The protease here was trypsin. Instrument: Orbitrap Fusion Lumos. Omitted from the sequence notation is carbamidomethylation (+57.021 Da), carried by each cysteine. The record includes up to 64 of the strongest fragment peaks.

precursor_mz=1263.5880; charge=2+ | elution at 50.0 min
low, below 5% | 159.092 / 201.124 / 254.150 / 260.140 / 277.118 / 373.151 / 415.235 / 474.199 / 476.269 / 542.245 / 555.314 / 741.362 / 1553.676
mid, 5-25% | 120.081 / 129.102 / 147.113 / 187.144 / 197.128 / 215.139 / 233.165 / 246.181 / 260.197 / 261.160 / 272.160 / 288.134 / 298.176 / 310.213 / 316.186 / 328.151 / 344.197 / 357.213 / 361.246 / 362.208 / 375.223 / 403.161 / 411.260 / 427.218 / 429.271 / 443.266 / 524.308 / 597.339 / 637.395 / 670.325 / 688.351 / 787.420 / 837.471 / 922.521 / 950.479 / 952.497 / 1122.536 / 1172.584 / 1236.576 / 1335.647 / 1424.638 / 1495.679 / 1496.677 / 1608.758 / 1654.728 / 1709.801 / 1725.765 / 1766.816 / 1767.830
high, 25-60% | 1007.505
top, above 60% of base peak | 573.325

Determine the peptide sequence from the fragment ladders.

Neutral mass 2525.161 Da (precursor m/z 1263.5880, 2+).

y ladder as read from the C-terminus, with water plus a proton (19.018) as the base:
y1 147.113: +128.095 = K
y2 246.181: +99.068 = V
y3 375.223: +129.042 = E
y4 476.269: +101.046 = T
y5 573.325: +97.056 = P
y6 688.351: +115.026 = D
y7 787.420: +99.069 = V
y8 950.479: +163.059 = Y
y9 1007.505: +57.026 = G
y10 1122.536: +115.031 = a mass that would fit D
y11 1236.576: +114.040 = N
y13 1424.638: +188.062 = perhaps G + M, or S + T (order unknown)
y14 1553.676: +129.038 = E
y15 1654.728: +101.052 = T
y16 1725.765: +71.037 = A
Remaining mass between the last y ion and MH+: 800.40 = an unresolved gap

From the N-terminus, the b series, with one proton (1.007) as its origin:
b2 215.139: +214.132 = perhaps L/I + T (order unknown)
b4 429.271: +214.132 = perhaps L/I + T (order unknown)

Across the two ladders, b 429.271 to the complement of y 1725.765: 372.14 = a mass that would fit W + W

Reading, N- to C-terminus: (214.132 Da)(214.132 Da)(372.14 Da)ATE(188.062 Da)N(115.031 Da)GYVDPTEVK (unresolved stretches are given as masses).

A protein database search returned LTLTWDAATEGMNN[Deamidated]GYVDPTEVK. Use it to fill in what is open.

- LT: calculated 214.132, observed 214.132
- LT: calculated 214.132, observed 214.132
- WDA: calculated 372.143, observed 372.14
- GM: calculated 188.062, observed 188.062
- N[Deamidated]: calculated 115.027, observed 115.031
Total: 2525.163 Da calculated, 2525.161 Da from the precursor.

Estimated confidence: 98%
Peak identities: 147.113 -> y1, 246.181 -> y2, 375.223 -> y3, 476.269 -> y4, 573.325 -> y5, 688.351 -> y6, 787.420 -> y7, 950.479 -> y8, 1007.505 -> y9, 1122.536 -> y10, 1236.576 -> y11, 1424.638 -> y13, 1553.676 -> y14, 1654.728 -> y15, 1725.765 -> y16, 215.139 -> b2, 429.271 -> b4, 129.102 -> y1-H2O, 357.213 -> y3-H2O, 555.314 -> y5-H2O, 197.128 -> b2-H2O, 310.213 -> b3-H2O, 411.260 -> b4-H2O, 597.339 -> b5-H2O, 187.144 -> a2, 260.140 -> int TW-CO, 288.134 -> int TW, 298.176 -> int TLT-H2O, 316.186 -> int TLT, 328.151 -> int PTE, 373.151 -> int WDA, 403.161 -> int TWD, 427.218 -> int PTEV, 474.199 -> int TWDA, 159.092 -> immonium W